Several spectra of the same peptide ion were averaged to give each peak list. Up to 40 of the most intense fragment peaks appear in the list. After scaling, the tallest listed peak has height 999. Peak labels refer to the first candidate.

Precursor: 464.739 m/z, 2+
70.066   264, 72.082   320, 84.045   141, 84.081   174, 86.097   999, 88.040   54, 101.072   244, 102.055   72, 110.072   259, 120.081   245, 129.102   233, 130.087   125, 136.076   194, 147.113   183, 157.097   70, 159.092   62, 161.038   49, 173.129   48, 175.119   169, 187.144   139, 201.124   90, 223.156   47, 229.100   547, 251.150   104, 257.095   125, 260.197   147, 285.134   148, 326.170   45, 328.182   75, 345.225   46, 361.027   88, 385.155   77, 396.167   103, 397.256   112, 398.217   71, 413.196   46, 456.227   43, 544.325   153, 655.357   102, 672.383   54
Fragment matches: {"147.113": "y1 +K", "260.197": "y2 +L", "397.256": "y3 +H", "544.325": "y4 +F", "672.383": "y5 +Q", "257.095": "b2 +C[Pyro-carbamidomethyl]L", "385.155": "b3 +Q", "129.102": "y1-H2O", "130.087": "y1-NH3", "655.357": "y5-NH3", "328.182": "y5-NH3++", "229.100": "a2", "456.227": "precursor-NH3++", "223.156": "int(HL-CO)", "251.150": "int(HL)", "285.134": "int(FH)", "398.217": "int(FHL)", "413.196": "int(QFH)", "84.045": "immonium Q-NH3", "84.081": "immonium K-NH3", "86.097": "immonium L/I", "101.072": "immonium Q", "110.072": "immonium H", "120.081": "immonium F"}
Leading candidate: C[Pyro-carbamidomethyl]LQFHLK
Confidence: near certain
Species: Escherichia coli
Residues the ladder does not order: C1-L2

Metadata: In terms of species, the sample is from Escherichia coli. Acquired with HCD fragmentation.